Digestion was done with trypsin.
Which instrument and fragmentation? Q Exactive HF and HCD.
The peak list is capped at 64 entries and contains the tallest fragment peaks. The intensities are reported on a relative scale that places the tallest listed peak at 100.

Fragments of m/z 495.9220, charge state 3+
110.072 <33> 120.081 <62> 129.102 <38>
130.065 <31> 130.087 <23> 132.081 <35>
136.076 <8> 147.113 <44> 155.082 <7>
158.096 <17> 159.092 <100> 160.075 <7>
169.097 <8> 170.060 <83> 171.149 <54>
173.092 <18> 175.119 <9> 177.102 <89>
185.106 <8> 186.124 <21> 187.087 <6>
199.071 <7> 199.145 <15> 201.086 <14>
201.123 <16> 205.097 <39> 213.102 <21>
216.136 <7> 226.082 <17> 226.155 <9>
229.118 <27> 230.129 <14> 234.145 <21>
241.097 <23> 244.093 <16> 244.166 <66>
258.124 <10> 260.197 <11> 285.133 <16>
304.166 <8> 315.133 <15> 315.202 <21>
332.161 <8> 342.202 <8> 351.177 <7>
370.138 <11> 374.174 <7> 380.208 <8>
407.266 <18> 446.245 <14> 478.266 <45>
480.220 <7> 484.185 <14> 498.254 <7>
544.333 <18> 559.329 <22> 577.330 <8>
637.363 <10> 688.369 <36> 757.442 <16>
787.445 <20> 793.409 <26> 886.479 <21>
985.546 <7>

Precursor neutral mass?
1484.744 Da. Working: subtract the proton mass 1.00728 from the m/z, then multiply by 3.

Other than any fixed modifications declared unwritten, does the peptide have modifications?
No modifications to list.

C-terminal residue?
Residue: lysine (K).

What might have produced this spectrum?
WAENVENVHFLK [99%]

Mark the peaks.
110.072 (immonium H) | 120.081 (immonium F) | 129.102 (y1-H2O) | 130.087 (y1-NH3) | 147.113 (y1) | 159.092 (immonium W) | 230.129 (a2) | 258.124 (b2) | 260.197 (y2) | 315.133 (internal AEN) | 351.177 (internal NVH) | 407.266 (y3) | 480.220 (internal ENVH) | 484.185 (b4-NH3) | 757.442 (y6) | 886.479 (y7) | 985.546 (y8)

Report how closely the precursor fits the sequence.
The theoretical value, m/z 495.9210, yields a relative error of +2.0 ppm.